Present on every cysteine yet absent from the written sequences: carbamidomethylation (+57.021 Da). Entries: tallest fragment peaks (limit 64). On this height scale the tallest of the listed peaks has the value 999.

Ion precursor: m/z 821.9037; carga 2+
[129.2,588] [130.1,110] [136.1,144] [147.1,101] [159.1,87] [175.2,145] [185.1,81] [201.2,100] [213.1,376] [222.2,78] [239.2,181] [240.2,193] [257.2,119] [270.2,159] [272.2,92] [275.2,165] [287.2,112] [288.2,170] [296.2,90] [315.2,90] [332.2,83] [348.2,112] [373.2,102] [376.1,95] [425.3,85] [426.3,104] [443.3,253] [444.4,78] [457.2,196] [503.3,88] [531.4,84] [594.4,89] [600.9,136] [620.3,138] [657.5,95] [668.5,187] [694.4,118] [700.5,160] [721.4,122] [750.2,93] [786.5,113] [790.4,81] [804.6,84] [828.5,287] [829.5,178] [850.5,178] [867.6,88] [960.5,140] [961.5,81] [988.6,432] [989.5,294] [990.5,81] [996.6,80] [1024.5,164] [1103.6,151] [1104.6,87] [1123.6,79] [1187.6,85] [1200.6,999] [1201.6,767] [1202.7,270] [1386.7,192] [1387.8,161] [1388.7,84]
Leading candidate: KQWPDCPSINEIR
Assignment confidence: 99%
Mass error: -0.3 ppm
Backbone bonds with an ion: 8 of 12
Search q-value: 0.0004
Protein match: Peptidase C1A papain C-terminal domain-containing protein (A0A913WWU2)
Protein positions: 90-102
Species: Exaiptasia diaphana
Stretches of unproven order: K1-Q2, P7-I9, N10-E11
Identified fragments: 159.1 = immonium W, 175.2 = y1, 239.2 = b2-H2O, 240.2 = b2-NH3, 257.2 = b2, 270.2 = y2-H2O, 288.2 = y2, 425.3 = b3-H2O, 426.3 = b3-NH3, 443.3 = b3, 444.4 = b3 13C, 531.4 = y4, 600.9 = y10^2+, 828.5 = y7, 829.5 = y7 13C, 988.6 = y8, 989.5 = y8 13C, 1103.6 = y9, 1104.6 = y9 13C, 1200.6 = y10, 1201.6 = y10 13C, 1386.7 = y11, 1387.8 = y11 13C

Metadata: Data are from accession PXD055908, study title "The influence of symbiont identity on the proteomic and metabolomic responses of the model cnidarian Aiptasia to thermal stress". Species sampled: Exaiptasia diaphana. Sample details: material: host tissue fraction (symbionts removed). The proteins had been digested by trypsin. Spectra were acquired by HCD fragmentation; the instrument was Orbitrap Fusion Lumos. MS2 resolution: low (0.5 m/z tolerance).